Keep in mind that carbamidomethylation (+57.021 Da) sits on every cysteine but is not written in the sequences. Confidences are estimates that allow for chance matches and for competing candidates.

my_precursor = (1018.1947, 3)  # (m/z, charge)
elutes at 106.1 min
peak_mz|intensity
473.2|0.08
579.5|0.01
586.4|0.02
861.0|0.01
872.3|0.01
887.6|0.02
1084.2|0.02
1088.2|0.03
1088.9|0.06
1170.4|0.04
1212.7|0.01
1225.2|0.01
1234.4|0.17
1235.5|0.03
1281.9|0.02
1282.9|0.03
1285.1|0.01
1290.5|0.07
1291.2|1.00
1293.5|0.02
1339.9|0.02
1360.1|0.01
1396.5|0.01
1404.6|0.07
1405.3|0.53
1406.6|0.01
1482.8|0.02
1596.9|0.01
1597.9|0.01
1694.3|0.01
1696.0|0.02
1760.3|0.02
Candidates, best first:
* VFGAGTAALVSPVKAINYKGTEYEIPMPE | very likely, 90%
Precursor mass error: -0.1 ppm
Explained intensity: 58%
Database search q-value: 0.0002
Protein match: Branched-chain-amino-acid aminotransferase, mitochondrial (eca39, O14370)
Position in protein: 365-393
Precursor neutral mass: 3051.562 Da
Peak identities: 1291.2 is b25++, 1234.4 is b24++, 473.2 is y4, 1404.6 is b27++, 1088.2 is b22++, 1482.8 is b16, 1596.9 is b17, 1597.9 is b17 iso1

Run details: Sample: Schizosaccharomyces pombe OY26. Sample details: strain: oy26; material: whole cell lysate; extract: in-gel digest with GluC. Protein cleavage by Glu-C. Mass spectrometer: LTQ Orbitrap Elite. Fragmentation method: CID. Expect fragment mass errors of up to 0.5 m/z.